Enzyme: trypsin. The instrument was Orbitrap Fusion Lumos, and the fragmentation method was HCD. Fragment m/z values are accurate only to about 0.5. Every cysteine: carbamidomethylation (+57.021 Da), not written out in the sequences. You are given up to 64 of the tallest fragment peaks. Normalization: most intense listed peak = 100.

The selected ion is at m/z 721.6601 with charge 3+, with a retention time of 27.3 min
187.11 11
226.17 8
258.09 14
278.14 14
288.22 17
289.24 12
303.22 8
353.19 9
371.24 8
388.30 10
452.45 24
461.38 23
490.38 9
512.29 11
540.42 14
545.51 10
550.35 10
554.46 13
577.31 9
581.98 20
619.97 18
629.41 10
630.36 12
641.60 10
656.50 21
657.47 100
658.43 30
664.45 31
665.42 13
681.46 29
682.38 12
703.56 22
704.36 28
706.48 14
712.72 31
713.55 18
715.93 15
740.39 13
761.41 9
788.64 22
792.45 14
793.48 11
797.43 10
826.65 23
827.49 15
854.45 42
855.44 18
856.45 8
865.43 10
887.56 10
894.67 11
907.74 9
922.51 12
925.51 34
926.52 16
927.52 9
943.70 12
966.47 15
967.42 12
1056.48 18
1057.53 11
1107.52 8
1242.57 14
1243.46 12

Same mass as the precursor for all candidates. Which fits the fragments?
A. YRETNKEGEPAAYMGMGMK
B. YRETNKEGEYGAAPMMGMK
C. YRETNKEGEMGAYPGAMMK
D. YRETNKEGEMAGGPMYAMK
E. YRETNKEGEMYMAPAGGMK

D.

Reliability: 0.99
Assigned peaks: 278.14 y2, 303.22 b2-NH3, 461.38 b7^2, 512.29 y4, 550.35 b4, 554.46 b9^2, 619.97 b10^2, 664.45 b5, 665.42 b5 iso1, 703.56 b13-H2O^2, 712.72 b13^2, 715.93 p-H2O^3, 740.39 y6, 792.45 b6, 797.43 y7, 826.65 b15^2, 854.45 y8, 855.44 y8 iso1, 922.51 y17^2, 925.51 y9, 926.52 y9 iso1, 943.70 b17^2, 1056.48 y10, 1057.53 y10 iso1, 1107.52 b9, 1242.57 y12, 1243.46 y12 iso1